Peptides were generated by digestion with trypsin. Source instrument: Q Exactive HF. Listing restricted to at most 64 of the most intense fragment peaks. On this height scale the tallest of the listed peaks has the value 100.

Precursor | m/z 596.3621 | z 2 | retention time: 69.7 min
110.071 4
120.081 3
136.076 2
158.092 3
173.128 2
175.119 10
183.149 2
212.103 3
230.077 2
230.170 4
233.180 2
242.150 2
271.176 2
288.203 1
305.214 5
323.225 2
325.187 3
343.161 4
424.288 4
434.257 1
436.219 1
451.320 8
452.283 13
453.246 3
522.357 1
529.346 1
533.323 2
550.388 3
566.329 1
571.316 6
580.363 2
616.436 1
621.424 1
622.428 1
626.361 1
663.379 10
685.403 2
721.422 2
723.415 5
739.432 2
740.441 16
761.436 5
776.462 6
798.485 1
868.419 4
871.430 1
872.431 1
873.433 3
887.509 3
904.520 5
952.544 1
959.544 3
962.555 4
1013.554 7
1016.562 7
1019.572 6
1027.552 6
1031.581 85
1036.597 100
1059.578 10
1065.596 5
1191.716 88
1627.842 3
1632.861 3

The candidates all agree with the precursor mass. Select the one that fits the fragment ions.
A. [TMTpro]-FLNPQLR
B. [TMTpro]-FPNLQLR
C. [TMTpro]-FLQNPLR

Chosen: B ([TMTpro]-FPNLQLR). Counting the matched b and y ions gives 6 for A, 8 for B and 5 for C.

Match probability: 99%
Fragment ions:
* 1191.716 = parent
* 740.441 = y6
* 452.283 = b1
* 663.379 = b3
* 175.119 = y1
* 776.462 = b4
* 305.214 = whole tag
* 723.415 = y6-NH3
* 904.520 = b5
* 424.288 = a1
* 120.081 = imm. F
* 158.092 = y1-NH3
* 271.176 = y2-NH3
* 529.346 = y4
* 626.361 = y5-NH3
* 288.203 = y2